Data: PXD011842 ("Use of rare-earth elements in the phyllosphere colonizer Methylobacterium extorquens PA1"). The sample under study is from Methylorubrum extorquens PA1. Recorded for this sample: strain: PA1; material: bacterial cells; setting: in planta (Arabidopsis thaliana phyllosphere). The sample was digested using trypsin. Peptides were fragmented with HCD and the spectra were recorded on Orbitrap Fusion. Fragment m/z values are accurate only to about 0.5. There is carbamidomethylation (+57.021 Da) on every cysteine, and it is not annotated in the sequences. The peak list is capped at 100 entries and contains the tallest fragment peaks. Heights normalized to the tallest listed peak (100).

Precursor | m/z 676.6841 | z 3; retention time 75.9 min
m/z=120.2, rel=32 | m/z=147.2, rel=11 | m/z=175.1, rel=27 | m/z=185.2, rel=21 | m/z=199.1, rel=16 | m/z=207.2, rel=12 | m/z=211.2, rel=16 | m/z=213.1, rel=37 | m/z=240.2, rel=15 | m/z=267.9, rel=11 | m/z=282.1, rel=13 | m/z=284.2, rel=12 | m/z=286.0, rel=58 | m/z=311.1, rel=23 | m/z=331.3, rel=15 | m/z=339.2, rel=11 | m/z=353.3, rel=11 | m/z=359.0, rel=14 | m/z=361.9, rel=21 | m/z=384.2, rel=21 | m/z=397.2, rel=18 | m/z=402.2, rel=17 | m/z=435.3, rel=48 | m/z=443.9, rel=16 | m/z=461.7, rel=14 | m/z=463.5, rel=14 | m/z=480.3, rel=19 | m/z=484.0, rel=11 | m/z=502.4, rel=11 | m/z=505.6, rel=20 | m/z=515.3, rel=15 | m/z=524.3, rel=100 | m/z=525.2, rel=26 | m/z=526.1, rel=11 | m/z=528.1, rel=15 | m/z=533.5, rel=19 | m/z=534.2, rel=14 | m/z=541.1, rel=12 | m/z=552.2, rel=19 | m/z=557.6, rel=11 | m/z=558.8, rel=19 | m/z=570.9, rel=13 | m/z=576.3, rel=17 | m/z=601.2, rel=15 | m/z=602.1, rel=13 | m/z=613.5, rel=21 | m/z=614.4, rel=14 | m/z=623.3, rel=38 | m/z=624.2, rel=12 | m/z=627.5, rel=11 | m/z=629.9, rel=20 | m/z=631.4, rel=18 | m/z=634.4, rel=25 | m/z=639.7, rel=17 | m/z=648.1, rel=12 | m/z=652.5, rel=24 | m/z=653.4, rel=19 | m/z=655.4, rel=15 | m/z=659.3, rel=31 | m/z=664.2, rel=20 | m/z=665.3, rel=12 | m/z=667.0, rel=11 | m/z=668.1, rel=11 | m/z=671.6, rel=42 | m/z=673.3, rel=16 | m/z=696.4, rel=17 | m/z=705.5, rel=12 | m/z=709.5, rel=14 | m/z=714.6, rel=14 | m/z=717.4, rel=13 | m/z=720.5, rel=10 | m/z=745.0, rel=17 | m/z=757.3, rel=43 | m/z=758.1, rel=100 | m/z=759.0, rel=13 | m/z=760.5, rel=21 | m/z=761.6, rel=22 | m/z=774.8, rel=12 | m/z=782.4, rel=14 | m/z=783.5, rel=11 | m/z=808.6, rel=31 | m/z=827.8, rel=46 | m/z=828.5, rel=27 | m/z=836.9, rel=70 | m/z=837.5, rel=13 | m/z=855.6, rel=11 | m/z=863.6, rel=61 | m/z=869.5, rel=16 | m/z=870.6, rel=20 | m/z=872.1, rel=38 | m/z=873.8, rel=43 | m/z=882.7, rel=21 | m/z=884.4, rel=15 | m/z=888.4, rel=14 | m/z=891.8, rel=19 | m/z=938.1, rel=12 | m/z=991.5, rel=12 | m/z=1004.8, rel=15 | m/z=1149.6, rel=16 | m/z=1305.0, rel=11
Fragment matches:
524.3,y4
836.9,y15 2+
286.0,b3
435.3,y11 3+
873.8,y7
757.3,y13 2+
872.1,y16 2+
623.3,y5
175.1,y1
525.2,y4 isotope
652.5,y11 2+
760.5,y6
515.3,b6
624.2,y5 isotope
339.2,b4-H2O
Possible sequences: {"GDLAGTPLADLMLHVPHDR": "high"}
PTMs: none
Calculated monoisotopic mass: 2027.0258 Da
Precursor mass error: +2.3 ppm
Explained intensity: 27%
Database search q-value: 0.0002
Measured neutral mass: 2027.030 Da